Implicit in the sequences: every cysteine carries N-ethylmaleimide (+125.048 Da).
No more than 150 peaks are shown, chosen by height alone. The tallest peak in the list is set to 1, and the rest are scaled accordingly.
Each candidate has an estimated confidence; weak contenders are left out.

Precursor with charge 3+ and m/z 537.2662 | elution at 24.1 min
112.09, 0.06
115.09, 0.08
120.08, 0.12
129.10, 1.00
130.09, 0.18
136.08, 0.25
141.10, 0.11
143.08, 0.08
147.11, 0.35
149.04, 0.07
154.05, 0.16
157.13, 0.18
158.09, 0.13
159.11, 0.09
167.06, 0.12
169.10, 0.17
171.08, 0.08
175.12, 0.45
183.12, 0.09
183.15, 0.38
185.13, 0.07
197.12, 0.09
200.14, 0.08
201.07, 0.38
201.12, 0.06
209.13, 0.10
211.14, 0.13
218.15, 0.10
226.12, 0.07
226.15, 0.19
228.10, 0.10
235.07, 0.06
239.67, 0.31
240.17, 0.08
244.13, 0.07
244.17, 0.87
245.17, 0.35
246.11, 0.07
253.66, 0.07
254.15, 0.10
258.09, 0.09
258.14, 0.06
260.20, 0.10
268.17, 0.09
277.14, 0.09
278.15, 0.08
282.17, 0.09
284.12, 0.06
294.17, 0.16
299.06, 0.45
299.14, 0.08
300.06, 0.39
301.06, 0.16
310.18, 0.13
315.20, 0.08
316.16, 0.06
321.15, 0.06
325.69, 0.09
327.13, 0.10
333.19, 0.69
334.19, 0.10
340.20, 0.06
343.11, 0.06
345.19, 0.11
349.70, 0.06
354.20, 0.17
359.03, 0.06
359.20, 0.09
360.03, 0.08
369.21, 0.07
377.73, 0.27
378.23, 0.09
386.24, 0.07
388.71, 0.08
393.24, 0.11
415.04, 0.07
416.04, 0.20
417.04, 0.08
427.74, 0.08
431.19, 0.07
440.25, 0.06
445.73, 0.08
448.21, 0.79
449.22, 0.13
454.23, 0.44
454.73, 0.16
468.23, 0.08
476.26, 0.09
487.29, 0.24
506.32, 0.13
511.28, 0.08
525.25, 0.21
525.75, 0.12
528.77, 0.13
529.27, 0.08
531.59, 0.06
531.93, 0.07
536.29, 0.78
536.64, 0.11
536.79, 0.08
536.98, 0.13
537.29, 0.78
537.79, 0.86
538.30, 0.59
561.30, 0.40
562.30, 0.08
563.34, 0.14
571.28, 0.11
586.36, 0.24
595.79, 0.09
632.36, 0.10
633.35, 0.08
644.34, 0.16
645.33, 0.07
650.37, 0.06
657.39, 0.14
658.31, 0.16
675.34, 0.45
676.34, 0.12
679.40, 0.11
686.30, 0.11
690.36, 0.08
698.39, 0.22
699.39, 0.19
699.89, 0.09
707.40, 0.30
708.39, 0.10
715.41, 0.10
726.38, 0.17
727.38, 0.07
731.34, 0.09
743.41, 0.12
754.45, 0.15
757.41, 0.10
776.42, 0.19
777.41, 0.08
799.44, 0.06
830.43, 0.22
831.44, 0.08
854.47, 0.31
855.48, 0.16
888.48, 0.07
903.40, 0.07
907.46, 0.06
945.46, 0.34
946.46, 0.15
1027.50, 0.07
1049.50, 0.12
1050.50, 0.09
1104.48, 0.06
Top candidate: HRVIGSGCNLDSAR
Confidence: near certain, 99%
Also possible: -
Molecular formula: C65H108N24O22S
Precursor error: -1.4 ppm
Intensity explained: 26%
Cleavages seen: 11 of 13
Protein: L-lactate dehydrogenase B chain (Ldhb, P42123)
Observed mass: 1608.777 Da
Matched peaks: 112.09 -> imm(R-17) | 158.09 -> y1-17 | 175.12 -> y1 | 197.12 -> b3(2+) | 253.66 -> b4(2+) | 277.14 -> b2-17 | 282.17 -> b5(2+) | 294.17 -> b2 | 316.16 -> y3-17 | 325.69 -> b6(2+) | 333.19 -> y3 | 334.19 -> y3 isotope | 345.19 -> b7-18(2+) | 354.20 -> b7(2+) | 393.24 -> b3 | 431.19 -> y4-17 | 448.21 -> y4 | 449.22 -> y4 isotope | 468.23 -> b8(2+) | 506.32 -> b4 | 525.25 -> b9(2+) | 525.75 -> b9(2+) isotope | 531.59 -> parent-17(3+) | 531.93 -> parent-17(3+) isotope | 561.30 -> y5 | 562.30 -> y5 isotope | 563.34 -> b5 | 632.36 -> b6-18 | 650.37 -> b6 | 658.31 -> y6-17 | 675.34 -> y6 | 676.34 -> y6 isotope | 679.40 -> a7 | 690.36 -> b7-17 | 707.40 -> b7 | 708.39 -> b7 isotope | 903.40 -> y7 | 1049.50 -> b9 | 1050.50 -> b9 isotope | 1104.48 -> y10

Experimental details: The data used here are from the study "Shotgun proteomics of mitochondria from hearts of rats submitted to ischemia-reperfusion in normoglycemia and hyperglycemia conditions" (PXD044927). Species: Rattus norvegicus. The sample: material: cardiac mitochondria; treatment: ex vivo ischemia-reperfusion; medium: hyperglycemic Krebs-Henseleit buffer. The proteins were cleaved with trypsin. The instrument in this experiment was Q Exactive HF.